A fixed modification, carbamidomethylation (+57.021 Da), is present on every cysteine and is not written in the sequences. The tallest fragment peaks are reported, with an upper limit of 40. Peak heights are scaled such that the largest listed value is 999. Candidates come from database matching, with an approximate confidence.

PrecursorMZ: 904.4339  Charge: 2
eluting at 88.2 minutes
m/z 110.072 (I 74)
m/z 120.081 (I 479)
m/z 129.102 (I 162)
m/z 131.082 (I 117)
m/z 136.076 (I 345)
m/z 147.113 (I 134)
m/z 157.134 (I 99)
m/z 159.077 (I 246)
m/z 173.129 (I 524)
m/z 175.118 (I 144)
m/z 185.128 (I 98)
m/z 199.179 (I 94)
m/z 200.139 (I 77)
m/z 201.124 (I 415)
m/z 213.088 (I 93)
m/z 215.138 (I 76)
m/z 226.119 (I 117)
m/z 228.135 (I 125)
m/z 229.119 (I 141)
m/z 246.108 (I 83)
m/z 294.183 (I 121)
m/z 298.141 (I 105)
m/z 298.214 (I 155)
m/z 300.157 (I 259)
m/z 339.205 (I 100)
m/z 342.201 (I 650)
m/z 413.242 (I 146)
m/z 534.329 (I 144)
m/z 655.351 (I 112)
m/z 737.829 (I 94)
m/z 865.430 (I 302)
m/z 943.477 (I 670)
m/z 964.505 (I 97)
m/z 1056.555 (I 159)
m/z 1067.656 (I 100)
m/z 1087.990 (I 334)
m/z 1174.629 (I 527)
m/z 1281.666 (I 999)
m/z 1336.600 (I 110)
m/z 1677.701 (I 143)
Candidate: SASADSDPLVLDIDDFK (90%)
Formula: C78H122N18O31 | Calculated monoisotopic mass: 1806.8523 Da | Error: +0.5 ppm | Cleavages seen: 7 of 16 | Measured neutral mass: 1806.853 Da | Order not shown by the fragments: S1-A2, A4-D7, P8-L9, L11-D15
Labelled peaks: 120.081 is immonium F, 129.102 is y1-18, 131.082 is a2, 147.113 is y1, 159.077 is b2, 246.108 is b3, 294.183 is y2, 342.201 is LDI internal, 865.430 is y7, 964.505 is y8, 1174.629 is y10

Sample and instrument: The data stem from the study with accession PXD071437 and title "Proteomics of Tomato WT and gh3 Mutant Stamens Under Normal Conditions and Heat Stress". In terms of species, the sample is from Solanum lycopersicum. enzyme=trypsin. Run on Q Exactive.